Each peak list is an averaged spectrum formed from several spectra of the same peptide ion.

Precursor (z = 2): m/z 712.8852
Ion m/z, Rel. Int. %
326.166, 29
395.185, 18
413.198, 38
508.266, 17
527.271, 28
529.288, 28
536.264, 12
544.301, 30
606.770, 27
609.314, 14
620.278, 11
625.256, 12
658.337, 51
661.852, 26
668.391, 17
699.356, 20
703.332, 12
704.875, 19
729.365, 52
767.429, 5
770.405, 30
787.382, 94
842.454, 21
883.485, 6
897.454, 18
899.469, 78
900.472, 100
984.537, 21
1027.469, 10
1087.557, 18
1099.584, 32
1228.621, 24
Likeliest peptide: PVESIGIAEPVDAK [99%]
Chemical formula: C63H105N15O22
Stretches of unproven order: P1-V2, P10-K14
Peak identities: 899.47 = y9 | 729.37 = y7 | 658.34 = y6 | 413.20 = b4 | 1099.58 = y11 | 326.17 = b3 | 529.29 = y5 | 1228.62 = y12 | 842.45 = y8 | 395.19 = b4-18 | 508.27 = b5-18 | 767.43 = b8

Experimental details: Source organism: Zea mays. The experiment used CID for fragmentation.